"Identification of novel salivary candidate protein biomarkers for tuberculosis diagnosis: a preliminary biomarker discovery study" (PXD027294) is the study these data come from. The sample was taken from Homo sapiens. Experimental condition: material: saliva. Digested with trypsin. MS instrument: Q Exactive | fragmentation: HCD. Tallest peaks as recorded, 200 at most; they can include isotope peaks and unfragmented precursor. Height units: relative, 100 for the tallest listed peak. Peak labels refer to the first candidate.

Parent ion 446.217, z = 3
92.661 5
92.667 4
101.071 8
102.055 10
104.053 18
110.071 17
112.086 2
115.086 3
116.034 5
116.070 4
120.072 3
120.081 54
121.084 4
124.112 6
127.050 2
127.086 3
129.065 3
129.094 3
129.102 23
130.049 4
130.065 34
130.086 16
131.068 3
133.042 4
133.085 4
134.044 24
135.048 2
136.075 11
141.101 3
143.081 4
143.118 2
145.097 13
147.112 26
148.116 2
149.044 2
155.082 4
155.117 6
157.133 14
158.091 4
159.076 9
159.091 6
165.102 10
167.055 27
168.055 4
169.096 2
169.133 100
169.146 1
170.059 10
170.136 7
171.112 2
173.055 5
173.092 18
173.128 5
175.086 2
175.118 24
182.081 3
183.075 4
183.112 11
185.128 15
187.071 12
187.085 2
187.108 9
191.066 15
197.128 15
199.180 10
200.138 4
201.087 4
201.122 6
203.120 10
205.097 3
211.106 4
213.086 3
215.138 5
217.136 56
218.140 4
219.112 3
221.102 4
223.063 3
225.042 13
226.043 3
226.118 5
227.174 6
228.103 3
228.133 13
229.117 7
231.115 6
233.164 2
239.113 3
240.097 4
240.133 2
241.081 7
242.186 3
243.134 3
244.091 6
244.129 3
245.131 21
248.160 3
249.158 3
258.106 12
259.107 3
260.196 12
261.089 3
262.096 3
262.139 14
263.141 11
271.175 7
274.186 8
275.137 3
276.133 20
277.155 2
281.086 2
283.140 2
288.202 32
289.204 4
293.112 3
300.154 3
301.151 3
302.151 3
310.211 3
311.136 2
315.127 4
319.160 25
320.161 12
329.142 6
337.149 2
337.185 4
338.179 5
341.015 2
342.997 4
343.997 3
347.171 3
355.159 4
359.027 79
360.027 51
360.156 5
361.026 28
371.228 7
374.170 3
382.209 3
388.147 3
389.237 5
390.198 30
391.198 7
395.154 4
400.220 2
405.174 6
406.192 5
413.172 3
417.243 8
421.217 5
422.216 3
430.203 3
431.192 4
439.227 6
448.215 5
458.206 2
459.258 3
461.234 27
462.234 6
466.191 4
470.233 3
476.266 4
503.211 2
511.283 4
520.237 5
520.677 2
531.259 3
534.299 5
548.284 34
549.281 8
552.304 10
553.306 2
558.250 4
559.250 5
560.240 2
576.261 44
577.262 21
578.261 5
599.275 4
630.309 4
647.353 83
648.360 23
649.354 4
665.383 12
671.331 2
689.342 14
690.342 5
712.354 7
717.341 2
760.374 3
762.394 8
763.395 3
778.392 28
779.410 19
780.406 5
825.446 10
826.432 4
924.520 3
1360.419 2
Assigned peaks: immonium Q 101.071 | immonium E 102.055 | immonium F 120.081 | immonium F+i 121.084 | y1-H2O 129.102 | y1-NH3 130.086 | a2 145.097 | y1 147.112 | y1+i 148.116 | b2-H2O 155.082 | b2 173.092 | int AGD 244.091 | y2-H2O 244.129 | int DAA 258.106 | int DAA+i 259.107 | y2 262.139 | int ALD 300.154 | y3-H2O 301.151 | b3-H2O 302.151 | int QEA-H2O 311.136 | int DAAG 315.127 | y3 319.160 | y3+i 320.161 | int QEA 329.142 | int AFQ 347.171 | y4 390.198 | y4+i 391.198 | int FQE 405.174 | b4-H2O 430.203 | b4-NH3 431.192 | b4 448.215 | y5 461.234 | y5+i 462.234 | y6-H2O 558.250 | b5-H2O 559.250 | y6 576.261 | y6+i 577.262 | y6+2i 578.261 | y7-H2O 671.331 | y7 689.342 | y7+i 690.342 | y8 760.374
Putative peptide: TAFQEALDAAGDK
Reliability: confident, 99%
Modified residues: none | Calculated monoisotopic mass: 1335.6307 Da | Cleavages seen: 10 of 12 | Protein: Thioredoxin (TXN, P10599) | Taxon: Homo sapiens
Further peaks fit a co-eluting peptide: LMVMEIR (2+), giving y1 175.118 | b2 245.131 | y2 288.202 | y3 417.243 | y4 548.284 | y5 647.353 | y6 778.392